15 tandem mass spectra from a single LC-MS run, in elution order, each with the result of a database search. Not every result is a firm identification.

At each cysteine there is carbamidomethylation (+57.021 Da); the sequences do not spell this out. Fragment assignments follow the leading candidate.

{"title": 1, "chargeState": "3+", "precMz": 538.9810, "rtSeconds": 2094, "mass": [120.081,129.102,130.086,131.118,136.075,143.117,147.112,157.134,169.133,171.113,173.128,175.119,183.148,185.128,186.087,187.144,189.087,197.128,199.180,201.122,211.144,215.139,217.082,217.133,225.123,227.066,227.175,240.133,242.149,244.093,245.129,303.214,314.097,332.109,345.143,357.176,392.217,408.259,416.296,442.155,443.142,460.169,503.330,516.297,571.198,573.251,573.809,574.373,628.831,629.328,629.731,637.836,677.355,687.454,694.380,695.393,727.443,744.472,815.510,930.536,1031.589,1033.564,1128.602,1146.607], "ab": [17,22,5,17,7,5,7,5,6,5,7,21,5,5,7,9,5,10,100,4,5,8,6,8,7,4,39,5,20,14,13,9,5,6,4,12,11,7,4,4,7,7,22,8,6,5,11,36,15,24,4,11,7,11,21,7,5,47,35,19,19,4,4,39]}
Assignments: {"int(GL-CO)": 143.117, "int(LA-CO)": 157.134, "int(GL)": 171.113, "int(SL-CO)": 173.128, "y1+": 175.119, "int(LA)": 185.128, "int(DT-CO)": 189.087, "a2+": 199.180, "int(SL)": 201.122, "int(DT)": 217.082, "b2+": 227.175, "int(LQ)": 242.149, "int(QD)": 244.093, "y2+": 303.214, "int(DTD-H2O)": 314.097, "int(DTD)": 332.109, "int(QDT)": 345.143, "int(LQD)": 357.176, "y8++": 408.259, "y3+": 416.296, "int(QDTD)": 460.169, "y4+": 503.330, "y10++": 516.297, "y11++": 573.809, "y5+": 574.373, "y12-H2O++": 628.831, "y12-NH3++": 629.328, "y12++": 637.836, "y6+": 687.454, "y13++": 694.380, "y7-NH3+": 727.443, "y7+": 744.472, "y8+": 815.510, "y9+": 930.536, "y10+": 1031.589, "y11-H2O+": 1128.602, "y11+": 1146.607}
Match: LILQDTDAGLASLKR isolated at M+1
Probability: 0.99
Other contenders: none

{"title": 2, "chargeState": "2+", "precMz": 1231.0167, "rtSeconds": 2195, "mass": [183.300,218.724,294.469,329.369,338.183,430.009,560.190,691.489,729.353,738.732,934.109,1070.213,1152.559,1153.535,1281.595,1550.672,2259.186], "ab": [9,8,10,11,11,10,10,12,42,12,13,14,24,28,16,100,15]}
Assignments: {"y6+": 729.353, "y10+": 1281.595, "y13+": 1550.672}
Match: EYSSEWQPGDEPYYPVNDER isolated at M+1
Probability: 0.60
Other contenders: none of these [0.40]

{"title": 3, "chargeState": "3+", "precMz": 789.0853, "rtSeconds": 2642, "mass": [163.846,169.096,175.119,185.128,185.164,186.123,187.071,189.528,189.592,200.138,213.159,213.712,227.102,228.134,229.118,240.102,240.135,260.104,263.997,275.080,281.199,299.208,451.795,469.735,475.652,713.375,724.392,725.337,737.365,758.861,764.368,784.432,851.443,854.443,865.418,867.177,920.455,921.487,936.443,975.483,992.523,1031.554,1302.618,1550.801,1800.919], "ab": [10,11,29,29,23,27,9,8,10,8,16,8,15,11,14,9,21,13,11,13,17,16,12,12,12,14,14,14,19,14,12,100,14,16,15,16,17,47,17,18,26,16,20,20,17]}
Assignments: {"b2-NH3+": 169.096, "y1+": 175.119, "b2+": 186.123, "b3-H2O+": 281.199, "b3+": 299.208, "b14-H2O++": 713.375, "y7+": 784.432, "y16++": 854.443, "y8+": 921.487, "y9+": 992.523}
Match: GKIVQMASPAEFLAHPANDLVR isolated at M+1
Probability: 0.60
Other contenders: GKIVQ(deam)MASPAEFLAHPANDLVR [0.30]
The extra dalton could be deamidation or an isotope peak.

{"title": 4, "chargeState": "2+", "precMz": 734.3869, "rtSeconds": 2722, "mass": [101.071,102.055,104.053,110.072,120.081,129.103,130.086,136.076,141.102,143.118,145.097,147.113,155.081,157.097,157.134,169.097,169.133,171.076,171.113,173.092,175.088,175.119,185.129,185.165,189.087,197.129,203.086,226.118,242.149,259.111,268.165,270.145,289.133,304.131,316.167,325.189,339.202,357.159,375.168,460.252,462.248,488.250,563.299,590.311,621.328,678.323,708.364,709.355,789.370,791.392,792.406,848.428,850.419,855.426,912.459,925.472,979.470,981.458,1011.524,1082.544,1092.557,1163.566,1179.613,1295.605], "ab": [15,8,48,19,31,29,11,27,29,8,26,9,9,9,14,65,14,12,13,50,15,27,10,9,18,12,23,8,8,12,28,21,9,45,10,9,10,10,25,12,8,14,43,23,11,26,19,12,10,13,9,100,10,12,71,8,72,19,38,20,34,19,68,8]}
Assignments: {"immonium E": 102.055, "immonium F": 120.081, "b2-H2O+": 171.076, "y1+": 175.119, "b2+": 189.087, "int(VPA)": 268.165, "b3-H2O+": 270.145, "int(PAVG)": 325.189, "y11++": 590.311, "y5+": 621.328, "y6+": 708.364, "y7+": 855.426, "y8+": 912.459, "y9+": 1011.524, "y10+": 1082.544, "y11+": 1179.613}
Match: TSVPAVGFSIGFER isolated at M+1
Probability: 0.99
Other contenders: none

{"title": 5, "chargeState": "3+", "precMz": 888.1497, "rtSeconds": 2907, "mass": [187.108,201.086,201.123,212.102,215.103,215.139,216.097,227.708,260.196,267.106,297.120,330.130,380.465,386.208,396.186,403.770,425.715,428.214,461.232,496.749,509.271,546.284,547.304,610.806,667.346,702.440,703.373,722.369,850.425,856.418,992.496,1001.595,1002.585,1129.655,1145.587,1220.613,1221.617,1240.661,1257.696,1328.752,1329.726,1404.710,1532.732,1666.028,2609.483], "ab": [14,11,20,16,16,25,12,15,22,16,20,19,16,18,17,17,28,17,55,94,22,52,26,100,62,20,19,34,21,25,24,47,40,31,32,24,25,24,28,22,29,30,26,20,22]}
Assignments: {"int(EA)": 201.086, "y2+": 260.196, "b7++": 425.715, "int(QIDA)": 428.214, "b8++": 461.232, "b9++": 496.749, "b10++": 546.284, "b11++": 610.806, "b12++": 667.346, "y6+": 702.440, "b6+": 722.369, "b7+": 850.425, "b9+": 992.496, "y9+": 1001.595, "y10+": 1129.655, "b11+": 1220.613, "b11+ isotope": 1221.617, "y11-NH3+": 1240.661, "y11+": 1257.696, "y12+": 1328.752, "b13+": 1404.710}
Match: ERVEAHQAAVELAQQIDASELIIK isolated at M+1
Probability: 0.99
Other contenders: none

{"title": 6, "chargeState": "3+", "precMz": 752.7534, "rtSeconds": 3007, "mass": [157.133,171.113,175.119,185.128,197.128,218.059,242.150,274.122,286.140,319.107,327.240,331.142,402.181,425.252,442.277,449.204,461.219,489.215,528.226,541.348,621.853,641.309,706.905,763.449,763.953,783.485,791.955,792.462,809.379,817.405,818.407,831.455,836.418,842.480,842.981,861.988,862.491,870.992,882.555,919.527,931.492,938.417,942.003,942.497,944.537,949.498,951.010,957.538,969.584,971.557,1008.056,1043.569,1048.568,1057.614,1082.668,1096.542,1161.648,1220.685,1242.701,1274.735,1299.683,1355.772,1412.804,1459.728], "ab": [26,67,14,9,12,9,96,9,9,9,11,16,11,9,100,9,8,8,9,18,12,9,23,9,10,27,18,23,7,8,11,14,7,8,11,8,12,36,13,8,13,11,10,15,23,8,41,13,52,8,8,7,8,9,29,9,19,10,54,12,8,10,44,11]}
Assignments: {"int(IA-CO)": 157.133, "b2+": 171.113, "y1+": 175.119, "int(IA)": 185.128, "int(VP)": 197.128, "int(CG)": 218.059, "b3+": 242.150, "int(IC)": 274.122, "int(CGT)": 319.107, "int(ICG)": 331.142, "int(AICG)": 402.181, "y4-NH3+": 425.252, "y4+": 442.277, "y5+": 541.348, "y11++": 621.853, "y13++": 706.905, "y14++": 763.449, "y14++ isotope": 763.953, "y7+": 783.485, "y15++": 791.955, "y15++ isotope": 792.462, "y16++": 842.480, "y16++ isotope": 842.981, "y17-H2O++": 861.988, "y17-H2O++ isotope": 862.491, "y17++": 870.992, "y8+": 882.555, "y18-H2O++": 942.003, "y18-NH3++": 942.497, "y18++": 951.010, "y9+": 969.584, "y10+": 1082.668, "y11+": 1242.701, "y12+": 1355.772, "y13+": 1412.804}
Match: GIAICGTGLGICISVNKVPGIR isolated at M+1
Probability: 0.99
Other contenders: none

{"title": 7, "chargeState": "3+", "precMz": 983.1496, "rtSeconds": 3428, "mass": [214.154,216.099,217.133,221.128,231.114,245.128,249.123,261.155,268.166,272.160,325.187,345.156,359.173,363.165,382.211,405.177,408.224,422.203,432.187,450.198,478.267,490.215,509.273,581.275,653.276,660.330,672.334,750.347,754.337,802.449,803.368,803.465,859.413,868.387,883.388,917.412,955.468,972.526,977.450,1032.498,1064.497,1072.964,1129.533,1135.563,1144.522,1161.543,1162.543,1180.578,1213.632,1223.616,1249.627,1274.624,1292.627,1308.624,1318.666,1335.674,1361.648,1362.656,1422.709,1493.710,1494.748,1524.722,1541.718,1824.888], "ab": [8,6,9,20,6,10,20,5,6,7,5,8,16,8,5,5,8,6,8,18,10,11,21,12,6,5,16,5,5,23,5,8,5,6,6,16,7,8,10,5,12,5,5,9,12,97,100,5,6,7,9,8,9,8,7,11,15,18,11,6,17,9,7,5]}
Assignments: {"int(TN)": 216.099, "int(PF-CO)": 217.133, "a2+": 221.128, "b2-H2O+": 231.114, "int(PF)": 245.128, "b2+": 249.123, "y2+": 261.155, "int(PVA)": 268.166, "b3-H2O+": 345.156, "int(PFN)": 359.173, "b3+": 363.165, "int(PVAN)": 382.211, "y3+": 408.224, "a4+": 422.203, "b4-H2O+": 432.187, "b4+": 450.198, "int(PFNM)": 490.215, "y4+": 509.273, "y9++": 581.275, "int(PFNMY)": 653.276, "y5+": 672.334, "y6+": 803.368, "y7+": 917.412, "b9-NH3+": 977.450, "y8+": 1064.497, "y9-NH3+": 1144.522, "y9+": 1161.543, "b11-NH3+": 1162.543, "y10+": 1274.624, "b12+": 1308.624, "y11+": 1361.648, "y11+ isotope": 1362.656, "y12+": 1524.722}
Match: FTNSPVANYKGELYSLPFNMYTFNK isolated at M+2
Probability: 0.95
Other contenders: none

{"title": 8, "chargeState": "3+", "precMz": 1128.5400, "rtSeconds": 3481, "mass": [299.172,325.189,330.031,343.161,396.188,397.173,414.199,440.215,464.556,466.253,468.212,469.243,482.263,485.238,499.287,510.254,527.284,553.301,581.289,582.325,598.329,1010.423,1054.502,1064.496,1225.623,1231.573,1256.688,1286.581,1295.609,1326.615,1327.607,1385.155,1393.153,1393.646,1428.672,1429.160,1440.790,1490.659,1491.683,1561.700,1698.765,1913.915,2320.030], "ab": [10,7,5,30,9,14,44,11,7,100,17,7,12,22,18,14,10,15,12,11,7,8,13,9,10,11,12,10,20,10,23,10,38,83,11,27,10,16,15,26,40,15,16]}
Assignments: {"b3+": 299.172, "int(PVQ)": 325.189, "int(LND)": 343.161, "b4-H2O+": 396.188, "b4-NH3+": 397.173, "b4+": 414.199, "y4+": 466.253, "int(PVQSG)": 469.243, "a5+": 499.287, "b5-NH3+": 510.254, "b5+": 527.284, "y5+": 581.289, "int(PVQSGI)": 582.325, "b6+": 598.329, "y9+": 1054.502, "y23-NH3++": 1286.581, "y12+": 1327.607, "y25++": 1393.153, "y25++ isotope": 1393.646, "y26++": 1428.672, "y13+": 1490.659, "y14+": 1561.700, "y15+": 1698.765}
Match: ALNDLAPVQSGIMCTIHAYTGDQMTLDGPHR isolated at M+1
Probability: 0.90
Other contenders: none

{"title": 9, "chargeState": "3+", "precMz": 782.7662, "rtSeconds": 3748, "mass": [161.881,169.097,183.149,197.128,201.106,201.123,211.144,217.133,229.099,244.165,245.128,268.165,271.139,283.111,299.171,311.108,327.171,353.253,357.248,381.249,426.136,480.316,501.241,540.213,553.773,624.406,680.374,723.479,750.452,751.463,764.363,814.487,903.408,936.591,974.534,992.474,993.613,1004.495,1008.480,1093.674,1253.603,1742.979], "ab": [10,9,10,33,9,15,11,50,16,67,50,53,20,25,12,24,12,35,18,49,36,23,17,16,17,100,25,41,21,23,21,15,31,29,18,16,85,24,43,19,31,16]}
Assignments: {"int(LP-CO)": 183.149, "int(VP)": 197.128, "int(PM-CO)": 201.106, "int(LP)": 211.144, "int(PF-CO)": 217.133, "int(PM)": 229.099, "y2+": 244.165, "int(PF)": 245.128, "int(PGL)": 268.165, "int(VGGG)": 271.139, "a2+": 283.111, "b2+": 311.108, "y3+": 357.248, "int(PGLI)": 381.249, "b3+": 426.136, "y6+": 624.406, "y7+": 723.479, "b6+": 764.363, "y10+": 936.591, "y11+": 993.613, "b8+": 1008.480}
Match: M(ox)YDLKPMLPFVGGGVVPGLIPK isolated at M+2
Probability: 0.90
Other contenders: none

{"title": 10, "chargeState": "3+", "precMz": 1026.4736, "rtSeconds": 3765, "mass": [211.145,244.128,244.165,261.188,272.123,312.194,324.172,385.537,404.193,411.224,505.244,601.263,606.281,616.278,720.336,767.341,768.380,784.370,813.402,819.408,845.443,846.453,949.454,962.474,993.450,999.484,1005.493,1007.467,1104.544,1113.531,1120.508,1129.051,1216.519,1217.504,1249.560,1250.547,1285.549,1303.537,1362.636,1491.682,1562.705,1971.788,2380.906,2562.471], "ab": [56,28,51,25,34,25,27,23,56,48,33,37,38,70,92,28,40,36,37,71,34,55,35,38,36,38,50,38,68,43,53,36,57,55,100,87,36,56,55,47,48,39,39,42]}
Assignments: {"int(PL)": 211.145, "y2+": 244.165, "b3+": 324.172, "y3+": 404.193, "int(PLAE)": 411.224, "y4+": 505.244, "y5+": 606.281, "b5+": 616.278, "y6+": 720.336, "y7+": 819.408, "y8+": 1005.493, "y9+": 1120.508, "b11+": 1216.519, "y10+": 1249.560, "b12-H2O+": 1285.549, "b12+": 1303.537, "y11+": 1362.636, "y12+": 1491.682, "y13+": 1562.705}
Match: VSHYEPTDTGESPLAEIEDWVNTTCPK isolated at M+2
Probability: 0.99
Other contenders: none

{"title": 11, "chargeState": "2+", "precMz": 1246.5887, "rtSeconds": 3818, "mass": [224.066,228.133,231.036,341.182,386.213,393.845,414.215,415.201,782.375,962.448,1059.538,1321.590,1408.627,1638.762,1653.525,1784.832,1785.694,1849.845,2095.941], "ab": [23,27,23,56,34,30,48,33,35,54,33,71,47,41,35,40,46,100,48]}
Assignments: {"b3+": 228.133, "int(PDK)": 341.182, "b4+": 414.215, "y6+": 962.448, "y9+": 1321.590, "y10+": 1408.627, "y14+": 1849.845}
Match: GAVWLDPDKTSPFDFYQYWR isolated at M+1
Probability: 0.90
Other contenders: none

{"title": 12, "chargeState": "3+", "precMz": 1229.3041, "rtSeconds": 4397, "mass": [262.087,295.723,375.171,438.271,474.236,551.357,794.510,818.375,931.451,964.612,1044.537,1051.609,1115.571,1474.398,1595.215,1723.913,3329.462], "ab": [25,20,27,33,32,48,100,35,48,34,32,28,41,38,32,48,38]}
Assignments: none made
Match: unidentified

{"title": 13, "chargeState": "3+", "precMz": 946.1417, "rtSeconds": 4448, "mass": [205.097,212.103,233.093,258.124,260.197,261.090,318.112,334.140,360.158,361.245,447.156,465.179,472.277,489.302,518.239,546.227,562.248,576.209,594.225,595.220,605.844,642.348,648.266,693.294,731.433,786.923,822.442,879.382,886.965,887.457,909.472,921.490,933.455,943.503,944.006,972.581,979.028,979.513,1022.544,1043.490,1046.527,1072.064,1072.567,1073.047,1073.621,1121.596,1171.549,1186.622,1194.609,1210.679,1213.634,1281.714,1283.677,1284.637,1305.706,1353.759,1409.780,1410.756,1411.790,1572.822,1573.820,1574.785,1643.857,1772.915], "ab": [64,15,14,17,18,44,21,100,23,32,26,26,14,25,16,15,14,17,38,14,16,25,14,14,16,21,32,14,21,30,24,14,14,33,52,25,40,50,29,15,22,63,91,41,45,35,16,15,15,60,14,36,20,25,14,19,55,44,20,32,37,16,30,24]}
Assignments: {"b2+": 205.097, "int(WA)": 258.124, "y2+": 260.197, "int(EM)": 261.090, "int(GEM)": 318.112, "b3+": 334.140, "int(MEV)": 360.158, "y3+": 361.245, "int(GEME)": 447.156, "b4+": 465.179, "y4-NH3+": 472.277, "y4+": 489.302, "b5-H2O+": 576.209, "b5+": 594.225, "y10++": 605.844, "b6+": 693.294, "y6+": 731.433, "y14++": 786.923, "y15++": 822.442, "b7+": 879.382, "y16++": 886.965, "y17++": 943.503, "y17++ isotope": 944.006, "y8+": 972.581, "y18++": 979.028, "y19++": 1072.064, "y19++ isotope": 1072.567, "y9+": 1073.621, "y20++": 1121.596, "y10+": 1210.679, "y11+": 1281.714, "y13+": 1409.780, "y14+": 1572.822, "y14+ isotope": 1573.820, "y15+": 1643.857, "y16+": 1772.915}
Match: FGEMEVWALEAYGAAHTLQEIQTIK isolated at M+1
Probability: 0.99
Other contenders: none

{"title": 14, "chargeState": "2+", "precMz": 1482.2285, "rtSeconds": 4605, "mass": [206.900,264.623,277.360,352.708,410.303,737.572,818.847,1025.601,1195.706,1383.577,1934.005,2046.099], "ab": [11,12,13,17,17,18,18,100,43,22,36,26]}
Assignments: {"y10+": 1025.601, "y12+": 1195.706, "y19+": 2046.099}
Match: SEDELDEVLDFCTTLGLPVNLEGLGVK isolated at M+1
Probability: 0.60
Other contenders: none of these [0.40]

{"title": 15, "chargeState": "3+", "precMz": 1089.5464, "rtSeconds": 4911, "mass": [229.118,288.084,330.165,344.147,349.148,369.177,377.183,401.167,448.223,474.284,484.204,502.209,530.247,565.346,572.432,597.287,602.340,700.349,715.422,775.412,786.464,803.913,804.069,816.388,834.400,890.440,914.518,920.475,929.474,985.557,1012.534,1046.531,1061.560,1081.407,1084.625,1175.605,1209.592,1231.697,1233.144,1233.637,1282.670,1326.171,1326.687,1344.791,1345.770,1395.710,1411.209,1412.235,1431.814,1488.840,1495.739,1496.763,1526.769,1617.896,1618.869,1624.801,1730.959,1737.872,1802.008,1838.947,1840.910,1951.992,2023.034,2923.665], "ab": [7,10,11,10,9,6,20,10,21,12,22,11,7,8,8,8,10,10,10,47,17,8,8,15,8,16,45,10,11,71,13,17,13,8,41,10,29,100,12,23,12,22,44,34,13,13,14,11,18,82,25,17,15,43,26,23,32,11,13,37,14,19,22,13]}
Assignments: {"int(DDG)": 288.084, "b3+": 330.165, "int(LDD)": 344.147, "int(LDDG)": 401.167, "b5-H2O+": 484.204, "b5+": 502.209, "b6-H2O+": 597.287, "y7+": 775.412, "y15-H2O++": 803.913, "y8+": 890.440, "y10+": 1046.531, "y20++": 1061.560, "y22++": 1175.605, "y11+": 1209.592, "y23++": 1233.144, "y23++ isotope": 1233.637, "y24++": 1282.670, "y25++": 1326.171, "y27++": 1411.209, "y14+": 1495.739, "y15+": 1624.801, "y16+": 1737.872, "y17+": 1838.947, "y18+": 1951.992, "y19+": 2023.034}
Match: TLDDGLSVDDLVALTLETGKYGVDGMALLDR isolated at M+1
Probability: 0.90
Other contenders: none

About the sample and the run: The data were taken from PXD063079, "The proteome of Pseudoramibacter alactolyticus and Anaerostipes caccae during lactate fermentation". The study covers Anaerostipes caccae and Pseudoramibacter alactolyticus. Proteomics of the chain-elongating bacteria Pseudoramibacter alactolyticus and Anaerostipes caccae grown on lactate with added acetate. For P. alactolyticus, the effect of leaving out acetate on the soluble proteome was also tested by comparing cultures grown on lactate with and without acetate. Experimental condition: material: cells; time: mid-exponential phase. Enzymatic digestion was performed using trypsin. Data were collected with HCD fragmentation on Q Exactive.